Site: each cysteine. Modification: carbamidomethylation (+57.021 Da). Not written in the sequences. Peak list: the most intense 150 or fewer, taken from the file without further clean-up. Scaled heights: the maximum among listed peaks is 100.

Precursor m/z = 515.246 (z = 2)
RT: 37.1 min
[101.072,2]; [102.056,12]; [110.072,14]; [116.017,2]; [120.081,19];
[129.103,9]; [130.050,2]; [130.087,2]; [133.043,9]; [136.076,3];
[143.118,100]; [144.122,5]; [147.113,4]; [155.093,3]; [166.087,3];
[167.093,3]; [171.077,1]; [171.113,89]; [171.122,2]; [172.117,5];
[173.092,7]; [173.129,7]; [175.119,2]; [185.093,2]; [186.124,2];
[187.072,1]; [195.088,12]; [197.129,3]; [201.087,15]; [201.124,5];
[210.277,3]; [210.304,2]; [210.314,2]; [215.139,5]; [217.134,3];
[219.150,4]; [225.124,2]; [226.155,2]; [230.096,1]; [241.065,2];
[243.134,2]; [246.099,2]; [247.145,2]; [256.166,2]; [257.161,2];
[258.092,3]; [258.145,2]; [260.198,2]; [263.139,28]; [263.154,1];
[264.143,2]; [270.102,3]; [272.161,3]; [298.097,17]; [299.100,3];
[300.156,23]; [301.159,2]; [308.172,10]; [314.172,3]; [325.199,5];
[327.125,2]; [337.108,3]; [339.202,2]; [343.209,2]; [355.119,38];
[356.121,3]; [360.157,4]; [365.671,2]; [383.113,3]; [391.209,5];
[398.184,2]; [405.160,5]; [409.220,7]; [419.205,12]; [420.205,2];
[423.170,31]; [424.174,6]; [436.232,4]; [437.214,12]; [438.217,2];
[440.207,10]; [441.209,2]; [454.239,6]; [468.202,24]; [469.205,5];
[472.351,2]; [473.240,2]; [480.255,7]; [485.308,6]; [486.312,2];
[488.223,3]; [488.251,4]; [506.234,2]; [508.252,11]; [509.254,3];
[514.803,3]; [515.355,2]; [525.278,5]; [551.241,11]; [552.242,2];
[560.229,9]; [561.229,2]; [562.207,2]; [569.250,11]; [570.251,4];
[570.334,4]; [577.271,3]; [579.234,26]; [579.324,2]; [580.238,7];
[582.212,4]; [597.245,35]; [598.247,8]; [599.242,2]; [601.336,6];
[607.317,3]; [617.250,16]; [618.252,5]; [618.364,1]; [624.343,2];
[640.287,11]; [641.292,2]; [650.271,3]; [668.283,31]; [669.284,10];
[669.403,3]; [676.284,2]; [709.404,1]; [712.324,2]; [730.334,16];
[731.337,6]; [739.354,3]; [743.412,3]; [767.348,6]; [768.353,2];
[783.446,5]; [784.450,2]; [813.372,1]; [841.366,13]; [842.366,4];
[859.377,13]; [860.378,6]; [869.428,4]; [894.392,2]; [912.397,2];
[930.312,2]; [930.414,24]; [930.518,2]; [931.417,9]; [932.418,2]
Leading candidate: VAELGHCPF (confidence 99%)
Elemental formula: C46H68N12O13S
Calculated monoisotopic mass: 1028.4750 Da
Explained intensity: 62%
Cleavages seen: 8 of 8
Peaks accounted for: 102.056: immonium E, 110.072: immonium H, 120.081: immonium F, 133.043: immonium C(cam), 143.118: a(2), 144.122: a(2) isotope, 166.087: y(1), 167.093: internal-GH-CO, 171.113: b(2), 172.117: b(2) isotope, 173.092: internal-AE-CO, 195.088: internal-GH, 201.087: internal-AE, 215.139: internal-EL-CO, 225.124: internal-EL-H2O, 230.096: internal-CP-CO, 243.134: internal-EL, 258.092: internal-CP, 263.139: y(2), 264.143: y(2) isotope, 270.102: internal-HC-CO, 272.161: a(3), 298.097: internal-HC, 299.100: internal-HC isotope, 300.156: b(3), 301.159: b(3) isotope, 308.172: internal-LGH, 314.172: internal-AEL, 355.119: internal-GHC, 356.121: internal-GHC isotope, 365.671: y(6)++, 405.160: y(3)-H2O, 423.170: y(3), 424.174: y(3) isotope, 437.214: internal-ELGH, 438.217: internal-ELGH isotope, 468.202: internal-LGHC, 469.205: internal-LGHC isotope, 506.234: parent-H2O++, 560.229: y(4), 561.229: y(4) isotope, 579.324: a(6), 607.317: b(6), 617.250: y(5), 618.252: y(5) isotope, 730.334: y(6), 731.337: y(6) isotope, 739.354: a(7), 767.348: b(7), 768.353: b(7) isotope, 841.366: y(7)-H2O, 842.366: y(7)-H2O isotope, 859.377: y(7), 860.378: y(7) isotope, 912.397: y(8)-H2O, 930.414: y(8), 931.417: y(8) isotope, 932.418: y(8) 2nd isotope

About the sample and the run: The sample originates from Actinia fragacea. Experimental condition: extract: SDT buffer protein extract, trypsin digest. The digestion used trypsin. Acquisition: HCD on Q Exactive HF.